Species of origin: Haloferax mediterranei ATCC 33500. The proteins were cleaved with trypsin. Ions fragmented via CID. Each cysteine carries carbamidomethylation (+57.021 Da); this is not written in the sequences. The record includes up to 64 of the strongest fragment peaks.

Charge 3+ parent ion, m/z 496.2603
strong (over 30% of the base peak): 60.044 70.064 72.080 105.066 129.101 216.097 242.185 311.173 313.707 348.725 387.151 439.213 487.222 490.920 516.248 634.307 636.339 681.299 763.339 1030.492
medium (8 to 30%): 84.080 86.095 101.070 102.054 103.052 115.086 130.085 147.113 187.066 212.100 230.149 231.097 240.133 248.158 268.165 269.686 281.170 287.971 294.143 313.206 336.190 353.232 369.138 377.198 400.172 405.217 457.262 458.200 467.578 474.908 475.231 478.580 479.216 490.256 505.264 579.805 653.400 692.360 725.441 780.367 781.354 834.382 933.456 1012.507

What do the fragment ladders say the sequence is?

The neutral mass of the precursor (m/z 496.2603, 3+) is 1485.759 Da.

From the C-terminus, the y series, with water plus one proton (19.018) as its origin:
y1 147.113: +128.095 = K
y2 248.158: +101.045 = T
y3 377.198: +129.040 = E
y4 505.264: +128.066 = Q
y5 634.307: +129.043 = E
y6 763.339: +129.032 = E
y7 834.382: +71.043 = A
y8 933.456: +99.074 = V
y9 1030.492: +97.036 = P
End of the y ladder to MH+: 456.27 = residues left unassigned

b ladder (N-terminus first), start = proton (1.007):
b2 216.097: +215.090 = maybe N + T, or Q + S; order not shown
b(n) 653.400: +437.303 = residues left unassigned

Given the precursor mass, the b ion at 216.097 and the y ion at 1030.492 break bonds that are 241.18 apart: maybe K + L/I; order not shown

Putting the steps together: [215.090][241.18]PVAEEQETK. This is not a full sequence.

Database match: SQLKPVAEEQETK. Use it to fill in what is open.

Gap 215.090 -> SQ (215.091)
Gap 241.18 -> LK (241.179)
Total: 1485.767 Da calculated, 1485.759 Da from the precursor.

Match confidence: very likely, 90%
Assigned peaks: 129.101 [y1-18], 216.097 [b2], 70.064 [immonium P], 636.339 [y11(2+)], 311.173 [b3-18], 763.339 [y6], 634.307 [y5], 1030.492 [y9], 60.044 [a1], 387.151 [int(EEQ)], 72.080 [immonium V], 84.080 [immonium K-17], 490.256 [prec-18(3+)], 505.264 [y4], 86.095 [immonium L/I], 579.805 [y10(2+)], 834.382 [y7], 147.113 [y1], 101.070 [immonium Q], 248.158 [y2], 268.165 [int(PVA)], 102.054 [immonium E], 230.149 [y2-18], 653.400 [b6], 933.456 [y8], 1012.507 [y9-18], 130.085 [y1-17], 377.198 [y3], 369.138 [int(EEQ-18)]